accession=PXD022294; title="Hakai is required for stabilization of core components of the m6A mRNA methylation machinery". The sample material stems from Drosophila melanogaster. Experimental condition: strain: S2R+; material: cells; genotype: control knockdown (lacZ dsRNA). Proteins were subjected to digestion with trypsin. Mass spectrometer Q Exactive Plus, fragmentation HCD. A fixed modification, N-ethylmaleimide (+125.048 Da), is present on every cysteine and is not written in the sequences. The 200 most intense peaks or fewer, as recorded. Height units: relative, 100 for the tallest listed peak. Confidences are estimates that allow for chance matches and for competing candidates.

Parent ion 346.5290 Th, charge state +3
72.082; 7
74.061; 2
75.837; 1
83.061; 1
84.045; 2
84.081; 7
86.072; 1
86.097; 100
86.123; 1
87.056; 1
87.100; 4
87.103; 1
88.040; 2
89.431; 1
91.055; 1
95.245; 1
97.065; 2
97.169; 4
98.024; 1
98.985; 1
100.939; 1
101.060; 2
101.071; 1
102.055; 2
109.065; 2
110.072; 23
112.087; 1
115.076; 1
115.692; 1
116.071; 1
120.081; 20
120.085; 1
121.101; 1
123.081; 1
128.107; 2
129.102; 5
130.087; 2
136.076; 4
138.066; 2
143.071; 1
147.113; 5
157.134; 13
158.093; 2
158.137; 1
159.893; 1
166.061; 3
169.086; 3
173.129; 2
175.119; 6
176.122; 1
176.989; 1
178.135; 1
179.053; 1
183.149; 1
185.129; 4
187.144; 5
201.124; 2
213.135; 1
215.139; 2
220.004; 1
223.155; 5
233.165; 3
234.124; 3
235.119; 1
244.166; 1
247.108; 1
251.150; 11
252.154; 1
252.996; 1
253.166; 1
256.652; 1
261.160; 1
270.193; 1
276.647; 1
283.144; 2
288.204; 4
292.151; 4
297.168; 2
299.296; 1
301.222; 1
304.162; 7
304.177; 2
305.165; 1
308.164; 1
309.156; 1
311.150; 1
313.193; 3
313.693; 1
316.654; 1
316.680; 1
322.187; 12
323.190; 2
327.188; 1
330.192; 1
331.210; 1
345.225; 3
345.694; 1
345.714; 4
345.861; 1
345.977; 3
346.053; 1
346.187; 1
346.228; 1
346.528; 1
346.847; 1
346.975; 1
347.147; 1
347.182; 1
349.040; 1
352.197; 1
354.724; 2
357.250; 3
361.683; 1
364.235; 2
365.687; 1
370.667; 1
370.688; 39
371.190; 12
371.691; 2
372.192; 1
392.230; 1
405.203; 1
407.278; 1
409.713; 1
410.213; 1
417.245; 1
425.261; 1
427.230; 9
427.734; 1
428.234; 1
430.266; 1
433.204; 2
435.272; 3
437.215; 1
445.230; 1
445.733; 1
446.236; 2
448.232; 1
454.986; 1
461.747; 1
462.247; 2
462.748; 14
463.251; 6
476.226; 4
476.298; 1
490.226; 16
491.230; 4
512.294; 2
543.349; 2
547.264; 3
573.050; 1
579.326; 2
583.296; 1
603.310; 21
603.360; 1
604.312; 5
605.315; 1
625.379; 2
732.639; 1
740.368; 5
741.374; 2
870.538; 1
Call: LALHLGEER 99%
Formula: C45H76N14O14
Monoisotopic mass: 1036.5665 Da
Explained intensity: 62%
Bond coverage: 8 of 8
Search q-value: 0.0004
Taxon: Drosophila melanogaster
Order not fixed by the main ion series: none
Fragment annotation: immonium E-H2O = 84.05, immonium L/I = 86.10, immonium L/I M+1 = 87.10, immonium E = 102.06, immonium H = 110.07, immonium R-NH3 = 112.09, a2 = 157.13, y1-NH3 = 158.09, a2 M+1 = 158.14, y1 = 175.12, y1 M+1 = 176.12, b2 = 185.13, int LH-CO = 223.16, int LH = 251.15, int LH M+1 = 252.15, y2 = 304.16, y2 M+1 = 305.17, int ALH = 322.19, int ALH M+1 = 323.19, precursor+++ = 346.53, y6-H2O++ = 361.68, int LHL = 364.24, y6++ = 370.69, y6++ M+1 = 371.19, y6++ M+2 = 371.69, y6++ M+3 = 372.19, a4 = 407.28, y7++ = 427.23, y7++ M+1 = 427.73, y7++ M+2 = 428.23, y3 = 433.20, b4 = 435.27, int HLGE = 437.22, y8++ = 462.75, y8++ M+1 = 463.25, y4 = 490.23, y4 M+1 = 491.23, y5 = 603.31, y5 M+1 = 604.31, y5 M+2 = 605.32, y6 = 740.37, y6 M+1 = 741.37